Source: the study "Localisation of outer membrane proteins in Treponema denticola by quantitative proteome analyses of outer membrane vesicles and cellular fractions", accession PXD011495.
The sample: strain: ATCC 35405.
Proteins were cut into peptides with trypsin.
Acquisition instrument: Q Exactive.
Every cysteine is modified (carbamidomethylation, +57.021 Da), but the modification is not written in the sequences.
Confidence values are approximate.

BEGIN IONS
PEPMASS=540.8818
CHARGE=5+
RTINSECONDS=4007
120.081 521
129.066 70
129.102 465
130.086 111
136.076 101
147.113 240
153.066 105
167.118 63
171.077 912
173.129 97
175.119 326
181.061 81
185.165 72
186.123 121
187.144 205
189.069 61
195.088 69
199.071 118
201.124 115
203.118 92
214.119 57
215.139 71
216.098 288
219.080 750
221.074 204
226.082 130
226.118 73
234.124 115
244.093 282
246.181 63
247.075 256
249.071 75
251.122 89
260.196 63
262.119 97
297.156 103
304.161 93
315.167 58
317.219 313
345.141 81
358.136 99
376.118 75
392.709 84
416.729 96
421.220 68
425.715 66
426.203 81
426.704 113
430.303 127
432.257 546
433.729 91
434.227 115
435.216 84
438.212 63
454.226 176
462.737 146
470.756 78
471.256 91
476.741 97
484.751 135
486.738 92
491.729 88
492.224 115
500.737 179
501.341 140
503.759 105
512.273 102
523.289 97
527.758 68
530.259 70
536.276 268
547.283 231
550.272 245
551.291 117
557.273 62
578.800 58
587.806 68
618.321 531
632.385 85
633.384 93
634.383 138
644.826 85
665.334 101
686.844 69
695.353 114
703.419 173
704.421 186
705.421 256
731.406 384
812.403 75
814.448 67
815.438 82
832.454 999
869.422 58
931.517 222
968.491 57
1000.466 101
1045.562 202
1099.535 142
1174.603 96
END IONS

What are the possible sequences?
#1 HGKDINFMGVIVTNENVTLADKER [confident]

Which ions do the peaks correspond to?
832.454 y7, 432.257 y3, 618.321 y5, 120.081 imm(F), 731.406 y6, 175.119 y1, 550.272 b10^2, 547.283 y4, 931.517 y8, 1045.562 y9, 500.737 b9^2, 1099.535 b10, 551.291 b5, 492.224 b9-NH3^2, 695.353 y12^2, 297.156 VTN-H2O internal, 665.334 b6, 1000.466 b9, 358.136 NEN internal, 523.289 y9^2, 416.729 y7^2, 1174.603 y10, 304.161 y2, 471.256 KDIN internal, 491.729 b9-H2O^2, 644.826 y11^2, 345.141 TNE internal, 812.403 b7, 530.259 y4-NH3, 195.088 b2, 686.844 y12-NH3^2, 587.806 y10^2, 814.448 y7-H2O, 438.212 b4, 578.800 y10-H2O^2, 315.167 VTN internal
Probable second peptide in the scan: DMEAMAIGLK/2 at m/z 539.77, with 147.113 y1, 247.075 b2, 260.196 y2, 317.219 y3, 376.118 b3, 430.303 y4, 501.341 y5, 632.385 y6, 703.419 y7